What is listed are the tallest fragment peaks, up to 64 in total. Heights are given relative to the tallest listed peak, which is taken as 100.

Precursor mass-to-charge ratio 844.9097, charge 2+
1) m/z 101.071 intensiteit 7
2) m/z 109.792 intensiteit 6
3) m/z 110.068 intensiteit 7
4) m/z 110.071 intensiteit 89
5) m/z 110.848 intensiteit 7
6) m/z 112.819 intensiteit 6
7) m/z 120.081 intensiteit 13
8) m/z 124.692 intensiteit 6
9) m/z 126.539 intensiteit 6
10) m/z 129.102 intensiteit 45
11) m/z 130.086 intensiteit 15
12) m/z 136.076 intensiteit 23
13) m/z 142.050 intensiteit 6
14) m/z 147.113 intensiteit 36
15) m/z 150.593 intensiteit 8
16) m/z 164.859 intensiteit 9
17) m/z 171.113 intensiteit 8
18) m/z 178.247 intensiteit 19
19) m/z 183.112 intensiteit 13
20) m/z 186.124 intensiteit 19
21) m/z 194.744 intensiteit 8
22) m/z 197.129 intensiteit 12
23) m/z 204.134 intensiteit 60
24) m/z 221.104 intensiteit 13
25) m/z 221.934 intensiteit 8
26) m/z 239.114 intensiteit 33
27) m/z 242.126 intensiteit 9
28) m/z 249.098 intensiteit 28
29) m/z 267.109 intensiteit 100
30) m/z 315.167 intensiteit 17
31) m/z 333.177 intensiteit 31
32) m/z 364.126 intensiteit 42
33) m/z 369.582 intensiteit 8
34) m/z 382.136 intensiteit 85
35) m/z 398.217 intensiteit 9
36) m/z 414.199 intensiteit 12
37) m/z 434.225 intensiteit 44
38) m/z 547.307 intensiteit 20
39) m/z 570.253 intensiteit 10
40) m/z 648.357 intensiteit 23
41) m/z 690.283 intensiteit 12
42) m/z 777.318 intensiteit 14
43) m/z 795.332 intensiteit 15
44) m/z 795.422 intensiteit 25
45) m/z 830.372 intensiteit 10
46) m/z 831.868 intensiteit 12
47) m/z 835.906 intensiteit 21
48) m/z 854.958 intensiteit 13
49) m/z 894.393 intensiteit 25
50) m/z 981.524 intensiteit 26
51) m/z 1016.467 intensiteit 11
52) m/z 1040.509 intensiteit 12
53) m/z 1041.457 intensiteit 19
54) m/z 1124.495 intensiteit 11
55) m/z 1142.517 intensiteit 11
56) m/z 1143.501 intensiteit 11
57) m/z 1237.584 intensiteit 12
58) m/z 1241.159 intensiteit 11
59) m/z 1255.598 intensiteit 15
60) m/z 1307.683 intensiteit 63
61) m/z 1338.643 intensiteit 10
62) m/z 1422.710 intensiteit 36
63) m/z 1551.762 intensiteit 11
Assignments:
147.113 → y_1 +K
204.134 → y_2 +G
333.177 → y_3 +E
434.225 → y_4 +T
547.307 → y_5 +L
648.357 → y_6 +T
795.422 → y_7 +F
398.217 → y_7++
981.524 → y_9 +SV
1307.683 → y_12 +PTQ
1422.710 → y_13 +D
1551.762 → y_14 +E
267.109 → b_2 +HE
382.136 → b_3 +D
795.332 → b_7
894.393 → b_8 +V
1041.457 → b_9 +F
1142.517 → b_10 +T
1255.598 → b_11 +L
129.102 → y_1-H2O
130.086 → y_1-NH3
186.124 → y_2-H2O
315.167 → y_3-H2O
249.098 → b_2-H2O
364.126 → b_3-H2O
690.283 → b_6-H2O
777.318 → b_7-H2O
1124.495 → b_10-H2O
1237.584 → b_11-H2O
1338.643 → b_12-H2O
239.114 → a_2
835.906 → precursor-H2O++
414.199 → int(PTQS)
101.071 → immonium Q
110.071 → immonium H
120.081 → immonium F
Interpretation: HEDPTQSVFTLTEGK, probability 99%
Molecular formula: C73H113N19O27 | Theoretical neutral mass: 1687.8053 Da | Error: -0.3 ppm | Backbone bonds with an ion: 12 of 14 | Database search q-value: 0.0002 | Observed mass: 1687.805 Da | Residues the ladder does not order: P4-Q6

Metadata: The origin of the sample is Prevotella intermedia ATCC 25611 = DSM 20706. Experimental condition: strain: ATCC 25611. The protease used was trypsin. Mass spectrometer: Orbitrap Fusion Lumos.